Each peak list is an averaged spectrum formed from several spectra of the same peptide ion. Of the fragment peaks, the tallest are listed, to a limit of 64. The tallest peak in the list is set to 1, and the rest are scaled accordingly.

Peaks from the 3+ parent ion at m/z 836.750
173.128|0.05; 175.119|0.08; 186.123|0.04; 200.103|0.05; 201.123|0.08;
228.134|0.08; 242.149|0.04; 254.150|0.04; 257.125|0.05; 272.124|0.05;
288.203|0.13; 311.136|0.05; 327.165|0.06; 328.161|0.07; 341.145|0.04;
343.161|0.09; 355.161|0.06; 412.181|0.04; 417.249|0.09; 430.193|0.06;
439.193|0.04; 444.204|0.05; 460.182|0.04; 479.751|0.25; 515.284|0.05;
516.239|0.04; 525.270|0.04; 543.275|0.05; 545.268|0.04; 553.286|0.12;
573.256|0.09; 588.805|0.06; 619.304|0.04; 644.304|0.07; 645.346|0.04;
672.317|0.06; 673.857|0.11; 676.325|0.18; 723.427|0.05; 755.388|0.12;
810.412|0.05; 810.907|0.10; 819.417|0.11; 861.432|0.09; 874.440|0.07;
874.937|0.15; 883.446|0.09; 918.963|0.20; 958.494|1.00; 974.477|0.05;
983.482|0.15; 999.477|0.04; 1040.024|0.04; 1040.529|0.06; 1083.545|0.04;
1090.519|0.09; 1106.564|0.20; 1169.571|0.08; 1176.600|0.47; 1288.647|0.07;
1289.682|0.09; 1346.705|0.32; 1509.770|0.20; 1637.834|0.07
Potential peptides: {"AVGDSLEAQQYGIAFPK[Carbamidomethyl]GSDELR": "fairly confident, 95%"}
Protein match: Glutamine-binding periplasmic protein (glnH, P0AEQ3)
Marked peaks:
958.494,y_8
1176.600,y_10
1346.705,y_12
479.751,y_8++
918.963,y_16++
1509.770,y_13
676.325,y_6
983.482,y_17++
874.937,y_15-NH3++
288.203,y_2
755.388,y_13++
553.286,y_9++
819.417,y_14++
673.857,y_12++
810.907,y_14-NH3++
343.161,b_4
1289.682,y_11
417.249,y_3
883.446,y_15++
201.123,SL internal
228.134,b_3
1169.571,y_21++
175.119,y_1
328.161,AQQ internal
874.440,y_15-H2O++
1637.834,y_14
672.317,b_7
1040.529,y_18++ M+1
588.805,y_10++
430.193,b_5
272.124,VGD internal
515.284,a_6
173.128,SL-CO internal
200.103,AQ internal
257.125,QQ internal
974.477,y_17-H2O++
543.275,b_6
810.412,y_14-H2O++
1083.545,y_19++
525.270,b_6-H2O
1040.024,y_18++
242.149,GIA internal
619.304,y_5
999.477,b_10
412.181,b_5-H2O
645.346,y_11++

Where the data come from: Species sampled: Escherichia coli. MS/MS fragmentation: HCD.